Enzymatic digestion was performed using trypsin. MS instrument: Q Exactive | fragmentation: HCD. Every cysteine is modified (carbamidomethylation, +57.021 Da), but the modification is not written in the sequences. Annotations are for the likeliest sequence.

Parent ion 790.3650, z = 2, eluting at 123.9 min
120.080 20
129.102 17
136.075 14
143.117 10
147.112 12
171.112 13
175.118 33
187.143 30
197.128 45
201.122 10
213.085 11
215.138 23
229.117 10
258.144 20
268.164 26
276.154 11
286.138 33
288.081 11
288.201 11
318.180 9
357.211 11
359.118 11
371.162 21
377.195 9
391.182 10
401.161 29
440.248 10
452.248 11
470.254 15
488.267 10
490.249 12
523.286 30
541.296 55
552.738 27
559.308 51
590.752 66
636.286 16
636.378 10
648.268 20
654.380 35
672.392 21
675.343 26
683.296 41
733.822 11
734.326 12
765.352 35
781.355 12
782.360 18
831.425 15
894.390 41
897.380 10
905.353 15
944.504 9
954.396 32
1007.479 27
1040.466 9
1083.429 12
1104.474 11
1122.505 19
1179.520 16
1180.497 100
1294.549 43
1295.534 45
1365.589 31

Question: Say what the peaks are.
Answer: 175.118 = y1+ +R, 377.195 = y3+ +AM, 765.352 = y7+, 894.390 = y8+ +E, 1007.479 = y9+ +L, 1122.505 = y10+ +D, 1179.520 = y11+ +G, 1294.549 = y12+ +N(deam), 1365.589 = y13+ +A, 683.296 = y13++, 733.822 = y14++ +T, 215.138 = b2+ +IT, 197.128 = b2-H2O+, 268.164 = b3-H2O+, 187.143 = a2+, 781.355 = parent-H2O++, 286.138 = int. GDL, 288.081 = int. N(deam)GD, 359.118 = int. AN(deam)GD, 734.326 = y14++ isotope

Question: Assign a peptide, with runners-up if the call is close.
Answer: ITAN(deam)GDLEETSAAMR [high]

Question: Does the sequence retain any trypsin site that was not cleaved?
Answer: Missed cleavages: none.

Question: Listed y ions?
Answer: y1, y3, y7, y8, y9, y10, y11, y12, y13 and y14.

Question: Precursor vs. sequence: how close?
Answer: Referenced to the computed m/z of 790.3671, the error is -2.6 ppm.

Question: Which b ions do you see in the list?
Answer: b2.